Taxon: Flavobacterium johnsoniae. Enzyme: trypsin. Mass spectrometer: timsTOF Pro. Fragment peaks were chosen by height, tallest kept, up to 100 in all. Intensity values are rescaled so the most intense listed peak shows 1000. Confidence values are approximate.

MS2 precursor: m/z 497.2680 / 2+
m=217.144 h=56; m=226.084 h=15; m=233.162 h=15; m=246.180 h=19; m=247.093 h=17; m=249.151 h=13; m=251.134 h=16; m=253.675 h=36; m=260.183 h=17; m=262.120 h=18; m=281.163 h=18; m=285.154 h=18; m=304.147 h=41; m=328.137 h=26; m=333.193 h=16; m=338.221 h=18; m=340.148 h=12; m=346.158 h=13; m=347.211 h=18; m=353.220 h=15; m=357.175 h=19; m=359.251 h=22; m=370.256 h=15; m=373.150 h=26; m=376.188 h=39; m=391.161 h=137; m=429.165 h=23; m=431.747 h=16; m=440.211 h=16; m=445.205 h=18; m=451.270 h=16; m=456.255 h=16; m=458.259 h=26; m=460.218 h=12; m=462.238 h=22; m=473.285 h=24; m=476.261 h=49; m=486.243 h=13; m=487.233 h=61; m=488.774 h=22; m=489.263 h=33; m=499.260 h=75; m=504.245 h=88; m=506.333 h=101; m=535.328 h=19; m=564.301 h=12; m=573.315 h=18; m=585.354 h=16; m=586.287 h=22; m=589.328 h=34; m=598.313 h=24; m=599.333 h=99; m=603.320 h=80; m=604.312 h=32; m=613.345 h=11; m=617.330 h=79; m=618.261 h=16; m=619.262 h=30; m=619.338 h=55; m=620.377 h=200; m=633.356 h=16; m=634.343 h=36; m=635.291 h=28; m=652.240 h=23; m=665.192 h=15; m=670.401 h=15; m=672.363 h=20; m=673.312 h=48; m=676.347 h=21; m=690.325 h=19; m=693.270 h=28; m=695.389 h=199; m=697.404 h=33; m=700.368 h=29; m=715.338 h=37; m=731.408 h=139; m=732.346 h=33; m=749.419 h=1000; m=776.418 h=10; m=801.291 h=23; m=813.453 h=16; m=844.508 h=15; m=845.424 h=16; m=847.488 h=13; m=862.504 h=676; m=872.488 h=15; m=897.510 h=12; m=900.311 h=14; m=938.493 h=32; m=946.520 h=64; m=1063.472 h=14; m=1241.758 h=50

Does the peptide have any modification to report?
Nope.

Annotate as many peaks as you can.
| m/z | ion |
|---|---|
| 246.18 | y2 |
| 253.68 | y4^2+ |
| 262.12 | internal NF |
| 357.18 | internal LEN |
| 373.15 | internal ENF-H2O |
| 391.16 | internal ENF |
| 431.75 | y7^2+ |
| 504.25 | internal LENF |
| 506.33 | y4 |
| 618.26 | b5-NH3 |
| 620.38 | y5 |
| 635.29 | b5 |
| 731.41 | y6-H2O |
| 749.42 | y6 |
| 844.51 | y7-H2O |
| 862.50 | y7 |

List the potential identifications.
MLENFLVK
Match confidence: high

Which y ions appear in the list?
y2, y4, y5, y6 and y7.